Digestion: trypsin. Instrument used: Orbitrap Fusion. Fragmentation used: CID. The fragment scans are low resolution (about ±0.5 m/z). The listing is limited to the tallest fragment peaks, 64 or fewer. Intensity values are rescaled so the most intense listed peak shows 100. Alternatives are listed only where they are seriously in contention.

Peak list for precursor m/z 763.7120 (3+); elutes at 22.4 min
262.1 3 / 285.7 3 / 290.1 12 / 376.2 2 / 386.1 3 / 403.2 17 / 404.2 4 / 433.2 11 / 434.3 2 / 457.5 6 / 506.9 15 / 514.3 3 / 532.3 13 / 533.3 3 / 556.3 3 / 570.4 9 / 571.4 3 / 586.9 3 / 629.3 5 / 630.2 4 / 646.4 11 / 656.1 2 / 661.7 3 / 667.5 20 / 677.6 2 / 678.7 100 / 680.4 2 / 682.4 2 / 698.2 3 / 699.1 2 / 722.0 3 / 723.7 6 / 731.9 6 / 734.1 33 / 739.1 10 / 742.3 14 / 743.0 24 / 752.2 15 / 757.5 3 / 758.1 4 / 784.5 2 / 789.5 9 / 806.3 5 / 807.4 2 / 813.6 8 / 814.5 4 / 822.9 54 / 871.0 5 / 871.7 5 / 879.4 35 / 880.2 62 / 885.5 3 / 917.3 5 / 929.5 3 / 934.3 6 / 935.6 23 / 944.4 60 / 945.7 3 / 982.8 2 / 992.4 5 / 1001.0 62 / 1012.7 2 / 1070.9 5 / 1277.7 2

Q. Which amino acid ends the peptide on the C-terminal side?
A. Residue: lysine (K).

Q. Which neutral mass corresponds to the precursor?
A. Multiplying (m/z − 1.00728) by 3 gives a neutral mass of 2288.114 Da.

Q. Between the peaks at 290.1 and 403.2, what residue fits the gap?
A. With a residue mass of 113.1, leucine or isoleucine (L/I) matches the gap of 113.1.

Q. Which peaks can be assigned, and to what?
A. y_1 +K[TMT6plex] 376.2; y_2 +G 433.2; y_3 +H 570.4; y_3^2 285.7; y_5 +TL 784.5; y_7 +VE 1012.7; y_7^2 506.9; y_8^2 +V 556.3; y_10^2 +PF 678.7; y_11^2 +Q 742.3; y_12^2 +C[Carbamidomethyl] 822.9; y_13^2 +N 879.4; y_14^2 +E 944.4; y_15^2 +L 1001.0; y_15^3 667.5; b_2 +C[Carbamidomethyl]E 290.1; b_3 +L 403.2; b_4 +E 532.3; b_5 +N 646.4; b_6 +C[Carbamidomethyl] 806.3; b_7 +Q 934.3; b_10 +PFV 1277.7; y_12-18^2 813.6; b_4-18 514.3; b_5-17 629.3; b_7-17 917.3; a_2 262.1; b_3 M+1 404.2; y_2 M+1 434.3; b_4 M+1 533.3; y_3 M+1 571.4; b_6 M+1 807.4

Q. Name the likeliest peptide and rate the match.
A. C[Carbamidomethyl]ELENC[Carbamidomethyl]QPFVVETLHGK[TMT6plex], 99%